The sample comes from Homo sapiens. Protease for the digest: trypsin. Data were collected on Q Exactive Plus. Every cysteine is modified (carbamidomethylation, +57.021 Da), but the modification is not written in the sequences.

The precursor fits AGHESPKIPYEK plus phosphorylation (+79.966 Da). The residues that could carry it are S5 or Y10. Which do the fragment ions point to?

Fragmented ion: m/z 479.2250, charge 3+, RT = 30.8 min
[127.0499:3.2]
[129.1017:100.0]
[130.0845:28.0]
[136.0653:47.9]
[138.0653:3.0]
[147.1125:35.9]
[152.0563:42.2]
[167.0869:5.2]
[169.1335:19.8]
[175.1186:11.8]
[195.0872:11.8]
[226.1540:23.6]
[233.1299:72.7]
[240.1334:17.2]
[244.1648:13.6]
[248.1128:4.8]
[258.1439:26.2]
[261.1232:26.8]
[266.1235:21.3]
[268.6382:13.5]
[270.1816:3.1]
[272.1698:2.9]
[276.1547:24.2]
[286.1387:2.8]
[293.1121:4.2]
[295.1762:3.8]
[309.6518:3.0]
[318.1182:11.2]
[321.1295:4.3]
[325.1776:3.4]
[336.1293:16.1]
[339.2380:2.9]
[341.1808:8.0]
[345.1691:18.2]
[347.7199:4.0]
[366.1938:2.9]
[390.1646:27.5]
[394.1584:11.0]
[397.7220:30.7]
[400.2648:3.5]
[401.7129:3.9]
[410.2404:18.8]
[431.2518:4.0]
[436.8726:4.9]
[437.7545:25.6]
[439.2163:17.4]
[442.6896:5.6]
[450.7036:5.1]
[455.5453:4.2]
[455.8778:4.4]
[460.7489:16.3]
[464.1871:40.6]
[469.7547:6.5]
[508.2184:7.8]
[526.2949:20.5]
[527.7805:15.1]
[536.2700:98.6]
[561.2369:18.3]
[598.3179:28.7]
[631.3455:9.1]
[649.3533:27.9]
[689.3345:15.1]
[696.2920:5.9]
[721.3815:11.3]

The peptide is AGHES[+79.9663]PKIPYEK; the site is S5. The observation of y(7)^2 at 437.7545, y(4) at 536.2700 and y(5) at 649.3533 is consistent with S5 and inconsistent with Y10.

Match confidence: 99%
Labelled peaks: 129.10 y(1)-H2O; 130.08 y(1)-NH3; 147.11 y(1); 248.11 b(3)-H2O; 258.14 y(2)-H2O; 266.12 b(3); 268.64 y(4)^2; 276.15 y(2); 325.18 y(5)^2; 339.24 int(PKI); 345.17 b(7)-H3PO4^2; 390.16 int(PYE); 394.16 b(7)^2; 401.71 b(8)-H3PO4^2; 437.75 y(7)^2; 439.22 y(3); 450.70 b(8)^2; 455.55 y(11)^3; 455.88 y(11)^3 iso1; 464.19 b(5)-H3PO4; 536.27 y(4); 561.24 b(6)-H3PO4; 631.35 y(5)-H2O; 649.35 y(5); 689.33 b(7)-H3PO4